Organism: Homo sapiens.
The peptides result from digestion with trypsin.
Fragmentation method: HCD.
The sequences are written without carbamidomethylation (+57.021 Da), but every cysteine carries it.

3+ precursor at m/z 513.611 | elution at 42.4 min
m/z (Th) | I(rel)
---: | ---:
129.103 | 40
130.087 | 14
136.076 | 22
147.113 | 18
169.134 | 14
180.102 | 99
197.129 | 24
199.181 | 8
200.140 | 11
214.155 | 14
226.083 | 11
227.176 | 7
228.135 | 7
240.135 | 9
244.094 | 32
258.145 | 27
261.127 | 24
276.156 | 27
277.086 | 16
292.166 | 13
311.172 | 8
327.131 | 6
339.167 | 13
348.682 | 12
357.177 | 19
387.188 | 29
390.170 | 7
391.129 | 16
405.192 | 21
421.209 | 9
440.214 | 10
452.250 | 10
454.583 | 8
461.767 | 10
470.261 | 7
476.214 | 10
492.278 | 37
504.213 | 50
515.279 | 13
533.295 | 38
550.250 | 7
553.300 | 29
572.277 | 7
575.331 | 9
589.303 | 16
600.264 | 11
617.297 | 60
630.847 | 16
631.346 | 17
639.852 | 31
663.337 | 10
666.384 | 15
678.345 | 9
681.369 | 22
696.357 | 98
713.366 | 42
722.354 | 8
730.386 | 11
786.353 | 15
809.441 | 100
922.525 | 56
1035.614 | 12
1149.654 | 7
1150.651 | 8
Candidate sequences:
1) LM[Oxidation]ENILLYKEEK 99%
Mods: oxidation on M2
Elemental formula: C69H115N15O22S
Theoretical neutral mass: 1537.8062 Da
Matched intensity: 83%
Bonds covered: 10 of 11
Protein match: Interleukin-1 receptor-associated kinase-like 2 (IRAK2, O43187)
Position in protein: 605-616
Precursor neutral mass: 1537.811 Da
Peaks accounted for:
mz,ion
129.103,y1-H2O
130.087,y1-NH3
136.076,immonium Y
147.113,y1
197.129,b2-CH4SO
199.181,int(IL-CO)
200.140,int(NI-CO)
226.083,int(EN-H2O)
227.176,int(IL)
228.135,int(NI)
244.094,int(EN)
258.145,y2-H2O
261.127,b2
276.156,y2
277.086,int(M[Oxidation]E)
292.166,int(YK)
339.167,int(ENI-H2O)
348.682,y5++
357.177,int(ENI)
387.188,y3-H2O
390.170,b3
391.129,int(M[Oxidation]EN)
421.209,int(YKE)
440.214,b4-CH4SO
461.767,y7++
470.261,int(ENIL)
492.278,p-CH4SO+++
504.213,b4
515.279,y4-H2O
533.295,y4
550.250,int(YKEE)
553.300,b5-CH4SO
575.331,y9++
589.303,a5
600.264,b5-NH3
617.297,b5
630.847,y10-H2O++
631.346,y10-H2O++ isotope
639.852,y10++
666.384,b6-CH4SO
678.345,y5-H2O
681.369,y11-CH4SO++
696.357,y5
713.366,y11++
730.386,b6
809.441,y6
922.525,y7
1035.614,y8
1149.654,y9
1150.651,y9 isotope